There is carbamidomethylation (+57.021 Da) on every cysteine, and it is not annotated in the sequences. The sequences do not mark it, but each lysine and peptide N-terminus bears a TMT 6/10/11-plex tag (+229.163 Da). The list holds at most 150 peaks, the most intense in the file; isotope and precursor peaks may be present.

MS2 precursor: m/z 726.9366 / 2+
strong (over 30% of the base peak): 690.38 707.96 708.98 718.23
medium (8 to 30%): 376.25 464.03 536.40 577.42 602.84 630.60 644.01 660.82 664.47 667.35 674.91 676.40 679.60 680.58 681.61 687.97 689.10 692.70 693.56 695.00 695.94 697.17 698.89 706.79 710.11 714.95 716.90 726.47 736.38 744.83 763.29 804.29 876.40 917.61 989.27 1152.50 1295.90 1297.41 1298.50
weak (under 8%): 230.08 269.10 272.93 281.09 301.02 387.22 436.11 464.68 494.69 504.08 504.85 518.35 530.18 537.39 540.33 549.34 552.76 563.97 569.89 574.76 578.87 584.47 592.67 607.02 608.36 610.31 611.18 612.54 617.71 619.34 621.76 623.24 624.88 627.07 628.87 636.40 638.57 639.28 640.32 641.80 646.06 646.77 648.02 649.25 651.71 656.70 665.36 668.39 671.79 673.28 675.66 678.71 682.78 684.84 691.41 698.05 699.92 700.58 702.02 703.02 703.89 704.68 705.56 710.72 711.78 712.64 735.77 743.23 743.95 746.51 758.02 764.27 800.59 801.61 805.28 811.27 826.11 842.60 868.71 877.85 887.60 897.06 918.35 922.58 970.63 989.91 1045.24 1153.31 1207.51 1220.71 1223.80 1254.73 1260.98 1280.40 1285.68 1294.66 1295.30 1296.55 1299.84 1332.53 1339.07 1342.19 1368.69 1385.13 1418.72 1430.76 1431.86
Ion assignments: y1 +K = 376.25 | y2 +C = 536.40 | y4 +NI = 763.29 | y5 +L = 876.40 | y6 +L = 989.27 | y7 +Y = 1152.50 | b1 +A = 301.02 | b2 +Y = 464.03 | b3 +L = 577.42 | b4 +L = 690.38 | b5 +N = 804.29 | b6 +I = 917.61 | a2 = 436.11 | a3 = 549.34 | parent-H2O++ = 718.23 | y2 isotope = 537.39 | b4 isotope = 691.41 | y4 isotope = 764.27 | b5 isotope = 805.28 | y7 isotope = 1153.31
Peptide call: AYLLNICK (confident, 99%)
PTMs: only the fixed ones
Elemental formula: C61[13C]8H115N13[15N]2O16S
Theoretical neutral mass: 1451.8576 Da
Precursor error: +0.7 ppm
Protein match: T-complex protein 1 subunit delta (CCT4, P39078)

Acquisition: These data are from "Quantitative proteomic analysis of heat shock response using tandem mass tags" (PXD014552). Taxonomy: Saccharomyces cerevisiae. Conditions of this sample: run type: fraction series; method: TMT 2-plex, multinotch SPS-MS3, Orbitrap Fusion; fraction: fraction 9. Fragment masses are of low resolution, good to about 0.5 m/z.